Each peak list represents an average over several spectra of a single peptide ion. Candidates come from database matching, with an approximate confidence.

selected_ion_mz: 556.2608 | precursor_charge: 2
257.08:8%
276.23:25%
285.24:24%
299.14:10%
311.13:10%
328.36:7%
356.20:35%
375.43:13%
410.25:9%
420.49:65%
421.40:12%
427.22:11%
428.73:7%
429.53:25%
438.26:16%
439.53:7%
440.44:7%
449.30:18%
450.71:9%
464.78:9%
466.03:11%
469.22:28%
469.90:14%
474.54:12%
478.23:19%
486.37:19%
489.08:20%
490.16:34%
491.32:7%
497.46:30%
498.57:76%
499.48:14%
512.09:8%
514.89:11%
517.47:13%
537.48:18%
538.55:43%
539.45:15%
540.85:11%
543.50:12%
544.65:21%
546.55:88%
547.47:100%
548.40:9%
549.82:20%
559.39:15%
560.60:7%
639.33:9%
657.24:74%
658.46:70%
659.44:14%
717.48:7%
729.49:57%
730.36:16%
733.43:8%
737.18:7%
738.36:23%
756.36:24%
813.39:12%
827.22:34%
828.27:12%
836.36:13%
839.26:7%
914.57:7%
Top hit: VGQAVS(+79.97)DVTR
P(correct): 0.99
Other possibilities: none
Mods: phosphorylation on S6
Formula: C42H75N14O19P
Calculated monoisotopic mass: 1110.5071 Da
Residues whose order the peaks leave open: V1-G2, T9-R10
Peak identities:
m/z 547.47: precursor-H2O 2+
m/z 657.24: y5
m/z 729.49: y7-H3PO4
m/z 356.20: b4
m/z 490.16: y4
m/z 827.22: y7
m/z 276.23: y2
m/z 285.24: b3
m/z 756.36: y6
m/z 738.36: b8-H3PO4 or y6-H2O
m/z 478.23: y8 2+
m/z 730.36: y7-H3PO4 isotope
m/z 438.26: b5-NH3
m/z 559.39: y5-H3PO4
m/z 836.36: b8
m/z 375.43: y3
m/z 828.27: y7 isotope
m/z 639.33: b7-H3PO4
m/z 257.08: a3
m/z 328.36: a4
m/z 914.57: y9-H3PO4
m/z 737.18: b7
m/z 839.26: b9-H3PO4
m/z 491.32: y4 isotope

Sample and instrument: The sample under study is from Plasmodium falciparum. Precursors were fragmented using CID. Fragment masses are of low resolution, good to about 0.5 m/z.